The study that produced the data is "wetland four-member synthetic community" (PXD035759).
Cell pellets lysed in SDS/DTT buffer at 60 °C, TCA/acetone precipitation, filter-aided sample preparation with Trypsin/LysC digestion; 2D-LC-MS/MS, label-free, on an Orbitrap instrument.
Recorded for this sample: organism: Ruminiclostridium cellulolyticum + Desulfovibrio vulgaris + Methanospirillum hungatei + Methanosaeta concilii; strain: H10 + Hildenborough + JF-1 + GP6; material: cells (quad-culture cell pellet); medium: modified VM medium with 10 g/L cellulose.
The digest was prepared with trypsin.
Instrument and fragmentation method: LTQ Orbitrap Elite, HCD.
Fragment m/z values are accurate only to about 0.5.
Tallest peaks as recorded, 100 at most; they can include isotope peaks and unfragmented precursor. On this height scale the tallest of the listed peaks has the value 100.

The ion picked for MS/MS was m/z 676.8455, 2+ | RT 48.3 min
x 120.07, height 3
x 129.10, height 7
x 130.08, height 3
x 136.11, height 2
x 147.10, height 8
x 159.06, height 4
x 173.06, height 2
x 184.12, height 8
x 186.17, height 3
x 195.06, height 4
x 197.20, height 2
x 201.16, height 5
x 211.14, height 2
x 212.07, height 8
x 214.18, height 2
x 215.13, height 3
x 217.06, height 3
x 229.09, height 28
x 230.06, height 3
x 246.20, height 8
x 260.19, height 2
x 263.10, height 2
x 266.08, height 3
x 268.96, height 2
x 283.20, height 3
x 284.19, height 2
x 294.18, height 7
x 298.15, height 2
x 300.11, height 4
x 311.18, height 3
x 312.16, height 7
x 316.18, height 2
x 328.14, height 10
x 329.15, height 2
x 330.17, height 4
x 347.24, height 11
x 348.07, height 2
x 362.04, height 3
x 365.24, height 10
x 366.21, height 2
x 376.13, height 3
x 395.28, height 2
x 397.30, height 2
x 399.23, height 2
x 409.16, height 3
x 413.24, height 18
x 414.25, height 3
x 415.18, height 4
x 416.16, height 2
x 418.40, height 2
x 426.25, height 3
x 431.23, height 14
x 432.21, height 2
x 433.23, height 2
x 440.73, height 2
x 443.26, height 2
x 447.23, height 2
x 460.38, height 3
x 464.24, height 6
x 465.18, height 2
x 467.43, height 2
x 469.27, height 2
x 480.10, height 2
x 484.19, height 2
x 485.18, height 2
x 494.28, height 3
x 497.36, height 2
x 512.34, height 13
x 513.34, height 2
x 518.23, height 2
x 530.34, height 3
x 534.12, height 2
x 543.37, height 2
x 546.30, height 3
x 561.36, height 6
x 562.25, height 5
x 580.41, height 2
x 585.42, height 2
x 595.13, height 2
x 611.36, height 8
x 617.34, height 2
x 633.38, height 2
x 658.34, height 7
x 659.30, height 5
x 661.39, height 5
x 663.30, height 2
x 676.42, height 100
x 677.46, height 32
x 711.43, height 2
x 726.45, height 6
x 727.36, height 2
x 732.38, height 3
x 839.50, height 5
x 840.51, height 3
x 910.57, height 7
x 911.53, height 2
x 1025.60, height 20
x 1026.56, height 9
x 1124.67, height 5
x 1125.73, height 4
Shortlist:
- NNVDALDFVAFK (99%)
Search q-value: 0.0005; Cleavage: one end was not made by the enzyme; Stretches of unproven order: none
Assigned peaks: 229.09 = b2, 1025.60 = y9, 347.24 = y3-H2O, 365.24 = y3, 328.14 = b3, 1026.56 = y9 isotope, 212.07 = b2-NH3, 611.36 = y5, 147.10 = y1, 294.18 = y2, 129.10 = y1-H2O, 910.57 = y8, 464.24 = y4, 726.45 = y6, 839.50 = y7, 201.16 = a2, 1124.67 = y10, 415.18 = a4, 1125.73 = y10 isotope, 300.11 = a3, 311.18 = b3-NH3, 426.25 = b4-NH3, 840.51 = y7 isotope, 120.07 = Imm-F, 447.23 = y4-NH3, 727.36 = y6 isotope, 911.53 = y8 isotope, 443.26 = b4, 366.21 = y3 isotope, 465.18 = y4 isotope, 211.14 = b2-H2O